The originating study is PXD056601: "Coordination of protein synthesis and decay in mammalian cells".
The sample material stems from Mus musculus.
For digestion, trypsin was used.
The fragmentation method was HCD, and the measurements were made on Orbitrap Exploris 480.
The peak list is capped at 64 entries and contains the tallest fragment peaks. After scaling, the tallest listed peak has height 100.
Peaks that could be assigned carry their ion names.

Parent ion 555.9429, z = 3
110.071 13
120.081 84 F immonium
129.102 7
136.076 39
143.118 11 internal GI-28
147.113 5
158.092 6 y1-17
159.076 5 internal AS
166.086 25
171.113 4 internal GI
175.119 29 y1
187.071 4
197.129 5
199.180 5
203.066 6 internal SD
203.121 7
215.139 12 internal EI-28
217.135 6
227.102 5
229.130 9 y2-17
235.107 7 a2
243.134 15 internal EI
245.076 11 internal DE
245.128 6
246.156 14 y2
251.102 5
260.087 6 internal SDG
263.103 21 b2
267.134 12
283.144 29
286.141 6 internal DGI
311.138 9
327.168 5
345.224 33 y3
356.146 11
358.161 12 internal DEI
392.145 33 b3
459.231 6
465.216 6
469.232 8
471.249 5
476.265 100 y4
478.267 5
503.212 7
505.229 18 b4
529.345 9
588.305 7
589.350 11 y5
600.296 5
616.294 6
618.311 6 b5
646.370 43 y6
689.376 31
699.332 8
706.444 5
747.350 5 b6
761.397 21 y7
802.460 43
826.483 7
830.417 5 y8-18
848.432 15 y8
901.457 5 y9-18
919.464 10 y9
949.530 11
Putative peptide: FDEILEASDGIMVAR (0.99)
PTMs: none | Formula: C72H116N18O25S | Calculated monoisotopic mass: 1664.8080 Da | Explained intensity: 61% | Backbone bonds with an ion: 13 of 14 | Protein's organism: Mus musculus
Further peaks fit a co-eluting peptide: YFLC[Carbamidomethyl]LQLR (2+), giving b2 311.138, y4 529.345, y5 689.376, y6 802.460, y7 949.530